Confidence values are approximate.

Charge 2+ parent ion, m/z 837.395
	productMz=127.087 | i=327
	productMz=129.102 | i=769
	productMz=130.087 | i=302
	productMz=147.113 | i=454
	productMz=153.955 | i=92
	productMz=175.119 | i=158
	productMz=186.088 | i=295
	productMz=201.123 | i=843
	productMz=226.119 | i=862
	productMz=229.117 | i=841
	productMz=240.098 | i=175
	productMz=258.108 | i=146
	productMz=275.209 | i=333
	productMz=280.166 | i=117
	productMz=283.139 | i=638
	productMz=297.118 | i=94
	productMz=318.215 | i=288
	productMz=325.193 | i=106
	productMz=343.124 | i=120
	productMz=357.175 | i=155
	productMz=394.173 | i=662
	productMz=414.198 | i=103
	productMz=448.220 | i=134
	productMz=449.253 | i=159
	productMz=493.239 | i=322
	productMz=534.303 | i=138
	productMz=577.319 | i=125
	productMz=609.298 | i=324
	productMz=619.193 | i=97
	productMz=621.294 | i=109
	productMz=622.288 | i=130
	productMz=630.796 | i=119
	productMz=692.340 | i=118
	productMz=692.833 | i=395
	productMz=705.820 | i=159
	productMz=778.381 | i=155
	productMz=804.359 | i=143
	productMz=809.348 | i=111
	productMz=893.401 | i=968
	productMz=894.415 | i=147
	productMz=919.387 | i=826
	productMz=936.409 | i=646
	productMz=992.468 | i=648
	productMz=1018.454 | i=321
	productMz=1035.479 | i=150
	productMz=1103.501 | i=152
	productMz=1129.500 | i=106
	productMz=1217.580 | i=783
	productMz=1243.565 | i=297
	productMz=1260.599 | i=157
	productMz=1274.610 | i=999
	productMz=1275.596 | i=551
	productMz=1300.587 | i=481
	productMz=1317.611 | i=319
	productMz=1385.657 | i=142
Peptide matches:
1. VEQGPQVDEDQMK(carb)K 0.90
Modifications: carbamylation on K13
Chemical formula: C68H112N20O27S
Calculated monoisotopic mass: 1672.7726 Da
Precursor neutral mass: 1672.775 Da
Order not fixed by the main ion series: V1-E2, P5-Q6, D8-E9
Ion assignments: PQ internal 226.12 | a2 201.12 | b2 229.12 | y7-NH3 919.39 | y1-H2O 129.10 | y7 936.41 | QGP internal 283.14 | y11-NH3 1300.59 | y1 147.11 | b5-H2O 493.24 | y8-NH3 1018.45 | y11 1317.61 | y1-NH3 130.09 | y10-NH3 1243.57 | QG internal 186.09 | y2 318.22 | EQ-H2O internal 240.10 | y3 449.25 | y10 1260.60 | b3 357.18 | y8 1035.48 | EQ internal 258.11 | y6-NH3 804.36 | b6-NH3 622.29 | y4 577.32 | y10^2 630.80 | y5 692.34 | b6-H2O 621.29 | b4 414.20

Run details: The biological material was derived from Dreissena polymorpha. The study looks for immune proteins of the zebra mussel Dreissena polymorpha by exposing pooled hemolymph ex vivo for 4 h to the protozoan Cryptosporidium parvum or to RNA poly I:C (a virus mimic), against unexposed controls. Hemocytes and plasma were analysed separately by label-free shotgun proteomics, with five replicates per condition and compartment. Digestion: trypsin. Source instrument: Q Exactive HF.